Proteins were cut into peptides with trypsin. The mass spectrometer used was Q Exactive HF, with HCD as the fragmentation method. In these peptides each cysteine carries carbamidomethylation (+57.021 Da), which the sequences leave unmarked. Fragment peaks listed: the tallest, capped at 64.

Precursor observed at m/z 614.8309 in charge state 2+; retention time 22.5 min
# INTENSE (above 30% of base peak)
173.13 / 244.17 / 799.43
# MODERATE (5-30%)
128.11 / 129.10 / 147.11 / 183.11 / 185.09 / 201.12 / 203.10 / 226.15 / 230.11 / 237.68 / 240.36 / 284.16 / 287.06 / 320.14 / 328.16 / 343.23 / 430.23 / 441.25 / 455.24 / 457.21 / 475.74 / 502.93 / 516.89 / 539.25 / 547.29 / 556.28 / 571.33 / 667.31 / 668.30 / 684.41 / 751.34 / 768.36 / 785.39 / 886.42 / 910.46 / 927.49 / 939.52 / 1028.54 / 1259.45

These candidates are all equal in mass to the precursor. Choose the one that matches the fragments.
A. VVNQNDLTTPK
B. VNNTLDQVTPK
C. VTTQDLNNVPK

Pick C, VTTQDLNNVPK. A count of matched b and y ions gives 3 for A, 4 for B and 10 for C.

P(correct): 99%
Labelled peaks: y1-H2O (129.10) | y1 (147.11) | a2 (173.13) | b2-H2O (183.11) | int. TT-H2O (185.09) | b2 (201.12) | int. TT (203.10) | y2-H2O (226.15) | int. TQ (230.11) | y2 (244.17) | b3-H2O (284.16) | int. NNV (328.16) | y3 (343.23) | b4 (430.23) | int. LNNV (441.25) | y8-H2O²⁺ (455.24) | int. DLNN (457.21) | y5 (571.33) | y6 (684.41) | y7 (799.43) | y8-NH3 (910.46) | y8 (927.49) | y9 (1028.54)